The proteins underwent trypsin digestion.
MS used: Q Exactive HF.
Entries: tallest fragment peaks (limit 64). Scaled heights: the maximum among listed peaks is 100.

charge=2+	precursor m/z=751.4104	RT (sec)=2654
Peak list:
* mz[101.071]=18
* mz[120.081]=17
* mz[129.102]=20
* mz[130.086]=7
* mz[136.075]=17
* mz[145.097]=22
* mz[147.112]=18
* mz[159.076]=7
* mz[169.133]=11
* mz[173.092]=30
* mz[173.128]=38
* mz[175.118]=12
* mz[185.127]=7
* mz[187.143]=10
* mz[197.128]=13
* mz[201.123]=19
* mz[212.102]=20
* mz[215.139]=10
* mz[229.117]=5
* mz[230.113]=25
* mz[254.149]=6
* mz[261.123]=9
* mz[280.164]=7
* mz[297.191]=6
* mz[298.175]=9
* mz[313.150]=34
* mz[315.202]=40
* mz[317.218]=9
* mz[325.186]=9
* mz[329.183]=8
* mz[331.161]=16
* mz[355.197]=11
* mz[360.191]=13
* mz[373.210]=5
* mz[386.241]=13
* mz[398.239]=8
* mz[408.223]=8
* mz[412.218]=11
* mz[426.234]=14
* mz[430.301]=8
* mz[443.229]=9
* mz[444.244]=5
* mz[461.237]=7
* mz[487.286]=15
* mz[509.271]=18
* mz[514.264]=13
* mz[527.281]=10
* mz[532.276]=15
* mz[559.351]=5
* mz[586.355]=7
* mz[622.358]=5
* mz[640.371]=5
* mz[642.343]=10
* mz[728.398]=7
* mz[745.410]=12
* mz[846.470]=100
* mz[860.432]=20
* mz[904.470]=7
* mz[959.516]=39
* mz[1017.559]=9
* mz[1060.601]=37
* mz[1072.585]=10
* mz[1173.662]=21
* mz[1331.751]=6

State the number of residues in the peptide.
It has 14 residues.

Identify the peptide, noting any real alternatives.
TVQTIVDADGLEIK
Chance of being right: 0.99

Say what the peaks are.
147.112 y1, 559.351 y5, 745.410 y7, 373.210 y7^2, 860.432 y8, 959.516 y9, 1072.585 y10, 201.123 b2, 329.183 b3, 129.102 y1-H2O, 130.086 y1-NH3, 642.343 y12-H2O^2, 412.218 b4-H2O, 173.128 a2, 101.071 immonium Q

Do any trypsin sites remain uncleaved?
None.

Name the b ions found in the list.
b2 and b3.

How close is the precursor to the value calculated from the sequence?
Compared with the calculated m/z (751.4090), the error amounts to +1.8 ppm.